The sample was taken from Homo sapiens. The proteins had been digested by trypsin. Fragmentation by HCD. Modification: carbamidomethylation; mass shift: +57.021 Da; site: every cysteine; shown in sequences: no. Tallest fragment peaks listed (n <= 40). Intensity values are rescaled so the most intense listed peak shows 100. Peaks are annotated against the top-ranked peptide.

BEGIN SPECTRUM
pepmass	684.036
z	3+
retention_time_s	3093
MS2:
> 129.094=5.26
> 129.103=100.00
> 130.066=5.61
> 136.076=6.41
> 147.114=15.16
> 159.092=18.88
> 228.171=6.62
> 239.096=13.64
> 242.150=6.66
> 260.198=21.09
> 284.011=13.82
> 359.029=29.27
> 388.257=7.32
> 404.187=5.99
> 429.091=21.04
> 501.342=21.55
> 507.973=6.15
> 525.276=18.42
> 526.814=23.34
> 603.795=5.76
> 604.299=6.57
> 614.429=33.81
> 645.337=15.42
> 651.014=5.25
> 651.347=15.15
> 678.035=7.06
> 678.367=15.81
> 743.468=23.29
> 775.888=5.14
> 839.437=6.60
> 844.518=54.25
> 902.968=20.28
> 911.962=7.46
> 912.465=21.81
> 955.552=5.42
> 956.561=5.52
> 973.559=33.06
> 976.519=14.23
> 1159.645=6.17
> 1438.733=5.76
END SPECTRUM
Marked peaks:
ion	m/z
y_1-H2O	129.103
imm(Y)	136.076
y_1	147.114
imm(W)	159.092
b_2	228.171
LQ internal	242.150
y_2	260.198
y_3	388.257
y_4	501.342
b_9^2+	603.795
b_9^2+ iso1	604.299
y_5	614.429
y_15^3+	651.014
p-H2O^3+	678.035
p-NH3^3+	678.367
y_6	743.468
y_7	844.518
y_14-H2O^2+	902.968
y_14^2+	911.962
y_8-H2O	955.552
y_8-H2O iso1	956.561
y_8	973.559
y_9	1159.645
ID: VKEQKDYWETELLQLK - 99%
Chemical formula: C94H148N22O29 | Calculated mass: 2049.0783 Da | Explained intensity: 66% | Bond coverage: 11 of 15 | Residues the ladder does not order: E3-Y7